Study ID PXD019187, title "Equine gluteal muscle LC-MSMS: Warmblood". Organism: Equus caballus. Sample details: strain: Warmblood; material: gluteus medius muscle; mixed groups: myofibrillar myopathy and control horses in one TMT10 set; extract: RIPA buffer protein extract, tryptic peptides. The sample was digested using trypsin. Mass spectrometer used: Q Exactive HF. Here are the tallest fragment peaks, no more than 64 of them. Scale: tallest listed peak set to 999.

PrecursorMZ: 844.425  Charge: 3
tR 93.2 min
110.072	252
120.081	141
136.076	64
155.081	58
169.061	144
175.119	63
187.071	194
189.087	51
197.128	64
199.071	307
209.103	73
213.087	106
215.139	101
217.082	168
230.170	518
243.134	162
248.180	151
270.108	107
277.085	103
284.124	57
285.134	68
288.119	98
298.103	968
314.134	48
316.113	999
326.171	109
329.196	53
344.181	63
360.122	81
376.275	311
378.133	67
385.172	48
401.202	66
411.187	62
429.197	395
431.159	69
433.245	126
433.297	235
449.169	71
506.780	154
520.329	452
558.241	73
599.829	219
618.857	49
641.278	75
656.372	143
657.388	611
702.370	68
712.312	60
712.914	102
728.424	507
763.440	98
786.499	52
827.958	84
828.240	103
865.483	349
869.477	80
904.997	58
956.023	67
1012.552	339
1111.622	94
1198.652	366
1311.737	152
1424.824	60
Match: (+42.01)-GSELETAM(+15.99)ETLISVFHAHSGK(+229.16), almost certain
Modified residues: acetylation on the N-terminus, oxidation on M8 and a TMT 6/10/11-plex tag on K21; Chemical formula: C107[13C]4H176N27[15N]O37S; Cleavages seen: 17 of 20; Source protein: Protein S100-A1 (S100A1, F6UNB9); Organism: Equus caballus; Neutral mass: 2530.253 Da; Stretches of unproven order: G1-S2, T6-M8
Identified fragments:
mz,ion
110.072,Imm-H
120.081,Imm-F
169.061,b(2)-H2O
187.071,b(2)
189.087,int(SE-CO)
197.128,int(TL-H2O)
199.071,int(SE-H2O)
209.103,int(HA)
215.139,int(TL)
217.082,int(SE)
230.170,whole tag
243.134,int(EL)
277.085,int(M(+15.99)E)
285.134,int(FH)
288.119,a(3)
298.103,b(3)-H2O
316.113,b(3)
326.171,int(LET-H2O)
329.196,y(4)++
344.181,int(LET)
360.122,int(M(+15.99)ET-H2O)
376.275,y(1)
378.133,int(M(+15.99)ET)
401.202,a(4)
411.187,b(4)-H2O
429.197,b(4)
433.245,y(6)++
433.297,y(2)
449.169,int(ETAM(+15.99))
506.780,y(7)++
520.329,y(3)
558.241,b(5)
599.829,y(9)++
641.278,b(6)-H2O
656.372,y(10)++
657.388,y(4)
712.312,b(7)-H2O
712.914,y(11)++
728.424,y(5)
763.440,y(12)++
827.958,y(13)++
865.483,y(6)
1012.552,y(7)
1111.622,y(8)
1198.652,y(9)
1311.737,y(10)
1424.824,y(11)